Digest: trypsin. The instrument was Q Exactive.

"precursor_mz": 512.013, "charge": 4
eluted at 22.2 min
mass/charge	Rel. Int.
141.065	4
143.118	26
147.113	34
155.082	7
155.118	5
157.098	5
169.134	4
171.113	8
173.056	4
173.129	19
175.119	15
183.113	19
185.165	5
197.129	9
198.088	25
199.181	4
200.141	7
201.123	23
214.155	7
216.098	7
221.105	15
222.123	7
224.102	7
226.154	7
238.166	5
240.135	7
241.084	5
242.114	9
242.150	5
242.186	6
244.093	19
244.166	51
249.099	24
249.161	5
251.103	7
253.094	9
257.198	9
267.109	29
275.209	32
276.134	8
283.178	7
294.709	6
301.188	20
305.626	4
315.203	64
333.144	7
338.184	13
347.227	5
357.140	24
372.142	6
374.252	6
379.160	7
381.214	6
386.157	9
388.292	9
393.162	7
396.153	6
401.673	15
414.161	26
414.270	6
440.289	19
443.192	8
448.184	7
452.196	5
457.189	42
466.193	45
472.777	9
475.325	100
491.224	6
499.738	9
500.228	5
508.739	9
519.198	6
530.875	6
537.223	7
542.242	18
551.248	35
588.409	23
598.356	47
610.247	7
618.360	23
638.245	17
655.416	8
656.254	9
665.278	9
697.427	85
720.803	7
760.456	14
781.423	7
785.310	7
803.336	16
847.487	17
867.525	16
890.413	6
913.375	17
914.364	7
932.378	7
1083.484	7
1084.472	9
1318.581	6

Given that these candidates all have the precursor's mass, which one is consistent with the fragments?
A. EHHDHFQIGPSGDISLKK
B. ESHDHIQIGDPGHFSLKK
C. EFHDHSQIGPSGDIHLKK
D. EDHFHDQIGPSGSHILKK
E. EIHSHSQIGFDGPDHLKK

Answer: A
Count of matched b and y ions: 15 for A, 5 for B, 3 for C, 3 for D and 3 for E.

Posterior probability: 99%
Interpreted peaks:
147.113  y1
224.102  internal-GPS-H2O
238.166  y4 2+
242.114  internal-GPS
249.099  b2-H2O
257.198  y2-H2O
267.109  b2
275.209  y2
294.709  y5 2+
357.140  internal-PSGD
386.157  b3-H2O
388.292  y3
393.162  b6-H2O 2+
457.189  b7-H2O 2+
466.193  b7 2+
472.777  y9 2+
475.325  y4
519.198  b4
537.223  internal-HDHF
542.242  b9-H2O 2+
551.248  b9 2+
588.409  y5
638.245  b5-H2O
656.254  b5
720.803  b13-NH3 2+
760.456  y7
785.310  b6-H2O
847.487  y8
913.375  b7-H2O
914.364  b7-NH3
1083.484  b9-H2O
1084.472  b9-NH3